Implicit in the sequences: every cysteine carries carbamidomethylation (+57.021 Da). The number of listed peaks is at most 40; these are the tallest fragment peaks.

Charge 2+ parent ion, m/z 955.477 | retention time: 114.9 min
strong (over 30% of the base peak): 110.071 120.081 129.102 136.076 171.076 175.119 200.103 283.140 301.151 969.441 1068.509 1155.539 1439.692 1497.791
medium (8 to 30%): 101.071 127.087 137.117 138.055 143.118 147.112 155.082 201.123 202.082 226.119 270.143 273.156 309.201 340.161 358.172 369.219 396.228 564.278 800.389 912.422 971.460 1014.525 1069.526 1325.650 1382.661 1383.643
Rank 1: SGGVGLGGGLSVGGSGFSASSGR, probability 0.99
Modifications: none | Bond coverage: 12 of 22 | Protein match: Keratin, type II cytoskeletal 5 (KRT5, P13647) | Position in protein: 537-559 | Species: Homo sapiens | Order taken from the database: S1-G3, G9-L10, G14-F17, S18-G22
Assignments: 969.441 -> y11 | 1155.539 -> y13 | 283.140 -> b4-H2O | 1439.692 -> y17 | 120.081 -> immonium F | 175.119 -> y1 | 301.151 -> b4 | 1068.509 -> y12 | 912.422 -> y10 | 340.161 -> b5-H2O | 202.082 -> b3 | 1382.661 -> y16 | 1325.650 -> y15 | 273.156 -> a4 | 201.123 -> int LS | 564.278 -> y6 | 358.172 -> b5

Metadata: organism=Homo sapiens. Experimental condition: material: breast tumour tissue (FFPE) spiked with super-SILAC mix. The spectra were recorded with HCD fragmentation.